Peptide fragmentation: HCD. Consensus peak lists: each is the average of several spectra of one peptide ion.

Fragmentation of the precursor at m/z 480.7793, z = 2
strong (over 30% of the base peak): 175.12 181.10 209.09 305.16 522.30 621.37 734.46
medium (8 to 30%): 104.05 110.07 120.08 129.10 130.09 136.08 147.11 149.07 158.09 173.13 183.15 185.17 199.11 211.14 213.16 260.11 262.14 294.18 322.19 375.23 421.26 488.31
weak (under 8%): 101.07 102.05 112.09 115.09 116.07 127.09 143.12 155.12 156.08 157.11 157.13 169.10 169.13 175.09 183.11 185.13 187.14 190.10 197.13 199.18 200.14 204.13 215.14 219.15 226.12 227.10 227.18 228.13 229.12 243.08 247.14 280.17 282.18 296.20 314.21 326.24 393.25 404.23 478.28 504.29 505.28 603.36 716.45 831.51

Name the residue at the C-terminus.
The residue is arginine (R).

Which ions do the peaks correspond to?
175.12 -> y1, 322.19 -> y2, 421.26 -> y3, 522.30 -> y4, 621.37 -> y5, 734.46 -> y6, 831.51 -> y7, 227.10 -> b2, 157.11 -> y1-H2O, 158.09 -> y1-NH3, 305.16 -> y2-NH3, 404.23 -> y3-NH3, 504.29 -> y4-H2O, 505.28 -> y4-NH3, 603.36 -> y5-H2O, 716.45 -> y6-H2O, 209.09 -> b2-H2O, 102.05 -> a1, 199.11 -> a2, 183.15 -> PL-CO internal, 185.17 -> LV-CO internal, 211.14 -> PL internal, 213.16 -> LV internal, 219.15 -> VF-CO internal, 247.14 -> VF internal, 296.20 -> LVT-H2O internal, 314.21 -> LVT internal, 112.09 -> imm. R-NH3, 120.08 -> imm. F

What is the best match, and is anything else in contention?
EPLVTVFR
Conf.: 99%

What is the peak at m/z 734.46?
m/z 734.46 is assigned as y6, that is, the last 6 residues (LVTVFR), charge 1+.

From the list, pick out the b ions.
b2.

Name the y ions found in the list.
y1, y2, y3, y4, y5, y6 and y7.

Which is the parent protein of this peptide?
Proton/glutamate-aspartate symporter (gltP, P21345), residues 183 to 190.